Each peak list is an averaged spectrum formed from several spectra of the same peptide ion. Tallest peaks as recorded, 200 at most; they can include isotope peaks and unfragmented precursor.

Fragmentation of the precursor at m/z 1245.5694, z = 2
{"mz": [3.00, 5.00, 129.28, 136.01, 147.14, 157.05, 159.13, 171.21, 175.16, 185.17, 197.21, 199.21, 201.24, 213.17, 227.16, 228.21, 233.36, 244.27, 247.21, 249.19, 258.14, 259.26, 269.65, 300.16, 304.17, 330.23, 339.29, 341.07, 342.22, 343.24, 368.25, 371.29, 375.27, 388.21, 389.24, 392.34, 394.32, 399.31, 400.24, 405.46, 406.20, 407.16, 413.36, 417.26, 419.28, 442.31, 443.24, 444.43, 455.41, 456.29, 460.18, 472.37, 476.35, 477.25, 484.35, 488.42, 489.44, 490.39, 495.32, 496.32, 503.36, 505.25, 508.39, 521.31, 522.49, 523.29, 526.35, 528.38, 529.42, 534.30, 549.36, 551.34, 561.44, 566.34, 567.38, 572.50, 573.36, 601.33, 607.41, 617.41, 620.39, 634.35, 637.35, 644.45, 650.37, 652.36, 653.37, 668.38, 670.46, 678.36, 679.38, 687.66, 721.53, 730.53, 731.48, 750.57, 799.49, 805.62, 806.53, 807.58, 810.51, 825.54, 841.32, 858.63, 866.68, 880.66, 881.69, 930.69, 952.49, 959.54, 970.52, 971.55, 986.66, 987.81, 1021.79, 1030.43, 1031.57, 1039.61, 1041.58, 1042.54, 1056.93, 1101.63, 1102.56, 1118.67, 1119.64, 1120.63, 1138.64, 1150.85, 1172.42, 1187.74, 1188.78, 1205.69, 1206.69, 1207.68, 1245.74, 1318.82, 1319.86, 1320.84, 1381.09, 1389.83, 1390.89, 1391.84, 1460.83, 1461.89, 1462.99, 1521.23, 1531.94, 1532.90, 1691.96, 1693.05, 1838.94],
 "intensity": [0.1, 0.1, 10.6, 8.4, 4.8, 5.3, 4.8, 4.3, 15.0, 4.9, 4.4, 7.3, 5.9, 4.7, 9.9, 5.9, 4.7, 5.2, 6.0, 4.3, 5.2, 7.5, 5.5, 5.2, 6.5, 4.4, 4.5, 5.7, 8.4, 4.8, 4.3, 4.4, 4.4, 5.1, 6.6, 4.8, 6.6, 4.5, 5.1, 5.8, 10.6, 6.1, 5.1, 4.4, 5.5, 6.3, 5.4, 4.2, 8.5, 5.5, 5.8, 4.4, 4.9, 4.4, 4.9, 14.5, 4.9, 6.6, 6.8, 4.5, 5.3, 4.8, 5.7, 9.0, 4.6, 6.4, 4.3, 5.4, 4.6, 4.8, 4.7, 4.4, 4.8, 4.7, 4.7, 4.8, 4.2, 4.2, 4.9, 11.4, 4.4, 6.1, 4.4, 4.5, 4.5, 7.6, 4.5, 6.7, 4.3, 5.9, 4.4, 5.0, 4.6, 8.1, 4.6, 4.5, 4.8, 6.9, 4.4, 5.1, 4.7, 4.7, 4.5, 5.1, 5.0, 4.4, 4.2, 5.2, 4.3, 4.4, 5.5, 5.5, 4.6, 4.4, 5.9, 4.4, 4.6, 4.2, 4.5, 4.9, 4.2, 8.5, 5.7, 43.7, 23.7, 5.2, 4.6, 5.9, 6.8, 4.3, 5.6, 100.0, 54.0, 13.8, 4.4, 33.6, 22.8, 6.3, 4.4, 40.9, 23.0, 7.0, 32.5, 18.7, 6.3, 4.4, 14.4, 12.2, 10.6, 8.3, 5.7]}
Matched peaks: 175.16 -> y1 +R; 304.17 -> y2 +E; 417.26 -> y3 +L; 488.42 -> y4 +A; 617.41 -> y5 +E; 730.53 -> y6 +L; 858.63 -> y7 +Q; 1118.67 -> y9 +PY; 1205.69 -> y10 +S; 1318.82 -> y11 +I; 1389.83 -> y12 +A; 1460.83 -> y13 +A; 1531.94 -> y14 +A; 1691.96 -> y15 +C[+57.0215]; 1838.94 -> y16 +F; 247.21 -> b2 +MD; 394.32 -> b3 +F; 523.29 -> b4 +E; 652.36 -> b5 +E; 799.49 -> b6 +F; 959.54 -> b7 +C[+57.0215]; 1030.43 -> b8 +A; 399.31 -> y3-H2O; 1187.74 -> y10-H2O; 505.25 -> b4-H2O; 634.35 -> b5-H2O; 495.32 -> a4; 1101.63 -> y9-NH3 or b9; 136.01 -> immonium Y; 489.44 -> y4 13C; 731.48 -> y6 13C; 1119.64 -> y9 13C; 1206.69 -> y10 13C; 1319.86 -> y11 13C; 1390.89 -> y12 13C; 1461.89 -> y13 13C; 1532.90 -> y14 13C; 1693.05 -> y15 13C
Possible identities:
1. MDFEEFC[+57.0215]AAAISPYQLEALER: almost certain
Mods: carbamidomethylation on C7 | Molecular formula: C110H164N26O36S2 | Calculated mass: 2489.1243 Da | Explained intensity: 50% | Backbone bonds with an ion: 18 of 20 | Residues the ladder does not order: M1-D2, P13-Y14

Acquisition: Sample species: Zea mays. Which fragmentation method? HCD. Fragment masses are of low resolution, good to about 0.5 m/z.